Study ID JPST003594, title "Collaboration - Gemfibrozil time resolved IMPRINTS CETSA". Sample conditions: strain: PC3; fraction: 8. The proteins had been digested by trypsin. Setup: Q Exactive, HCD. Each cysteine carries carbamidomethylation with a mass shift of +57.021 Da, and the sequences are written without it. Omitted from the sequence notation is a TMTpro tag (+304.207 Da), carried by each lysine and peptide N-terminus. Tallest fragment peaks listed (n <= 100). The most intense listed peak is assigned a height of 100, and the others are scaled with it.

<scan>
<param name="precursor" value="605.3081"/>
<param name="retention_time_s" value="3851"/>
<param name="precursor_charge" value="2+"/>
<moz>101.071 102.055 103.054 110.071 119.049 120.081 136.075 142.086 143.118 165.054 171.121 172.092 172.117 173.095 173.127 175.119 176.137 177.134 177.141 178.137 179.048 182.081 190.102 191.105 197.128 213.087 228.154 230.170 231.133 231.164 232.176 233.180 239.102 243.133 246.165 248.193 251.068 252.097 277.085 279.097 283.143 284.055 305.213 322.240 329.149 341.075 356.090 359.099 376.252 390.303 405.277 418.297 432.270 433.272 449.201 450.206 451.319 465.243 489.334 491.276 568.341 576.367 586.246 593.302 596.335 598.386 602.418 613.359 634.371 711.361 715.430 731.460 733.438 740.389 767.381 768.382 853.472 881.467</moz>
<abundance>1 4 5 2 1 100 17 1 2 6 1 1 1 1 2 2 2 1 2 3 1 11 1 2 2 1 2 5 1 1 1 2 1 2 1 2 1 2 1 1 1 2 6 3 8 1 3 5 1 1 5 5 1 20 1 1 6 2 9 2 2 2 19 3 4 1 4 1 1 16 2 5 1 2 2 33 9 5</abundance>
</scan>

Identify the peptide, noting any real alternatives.
#1 QYDGIFY [95%]

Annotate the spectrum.
101.071 = immonium Q, 120.081 = immonium F, 136.075 = immonium Y, 182.081 = y1, 279.097 = YD internal, 305.213 = intact tag, 329.149 = y2, 405.277 = a1, 433.272 = b1, 449.201 = YDGI internal, 568.341 = a2, 596.335 = b2, 711.361 = b3, 740.389 = a4, 768.382 = b4, 853.472 = a5, 881.467 = b5

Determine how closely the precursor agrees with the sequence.
The calculated m/z equals 605.3092; accordingly, the error equals -1.8 ppm.

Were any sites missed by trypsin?
None.

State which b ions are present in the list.
b1, b2, b3, b4 and b5.